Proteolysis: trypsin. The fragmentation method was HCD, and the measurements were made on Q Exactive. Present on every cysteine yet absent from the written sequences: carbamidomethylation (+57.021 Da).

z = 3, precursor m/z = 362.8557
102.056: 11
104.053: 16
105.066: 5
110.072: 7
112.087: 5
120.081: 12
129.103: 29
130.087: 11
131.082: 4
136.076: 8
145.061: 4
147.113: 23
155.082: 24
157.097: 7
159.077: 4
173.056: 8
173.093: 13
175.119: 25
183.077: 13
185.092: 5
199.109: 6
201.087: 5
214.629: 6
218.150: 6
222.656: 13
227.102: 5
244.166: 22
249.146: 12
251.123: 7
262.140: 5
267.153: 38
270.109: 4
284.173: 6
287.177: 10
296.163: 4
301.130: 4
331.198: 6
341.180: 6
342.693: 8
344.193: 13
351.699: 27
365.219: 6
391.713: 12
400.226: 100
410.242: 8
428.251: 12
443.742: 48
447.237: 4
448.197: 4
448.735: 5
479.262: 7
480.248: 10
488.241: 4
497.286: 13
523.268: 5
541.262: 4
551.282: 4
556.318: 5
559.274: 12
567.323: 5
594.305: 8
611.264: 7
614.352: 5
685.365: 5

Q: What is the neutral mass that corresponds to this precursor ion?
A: Computed: 1085.545 Da. Method: (m/z − 1.00728) × 3.

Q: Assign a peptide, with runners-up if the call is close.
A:
#1 EASPEEIRR	99%

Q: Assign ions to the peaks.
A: y(1) 175.119 | y(3)(2+) 222.656 | y(4)(2+) 287.177 | y(5)(2+) 351.699 | y(6)(2+) 400.226 | y(6)(3+) 267.153 | y(7)(2+) 443.742 | y(7)(3+) 296.163 | y(8)(2+) 479.262 | b(2) 201.087 | y(4)-NH3 556.318 | y(5)-NH3 685.365 | y(5)-H2O(2+) 342.693 | y(6)-NH3(2+) 391.713 | b(2)-H2O 183.077 | b(3)-H2O 270.109 | a(1) 102.056 | a(2) 173.093 | internal AS-CO 131.082 | internal SP-CO 157.097 | internal AS 159.077 | internal SP 185.092 | internal PE-CO 199.109 | internal PE 227.102 | immonium R-NH3 112.087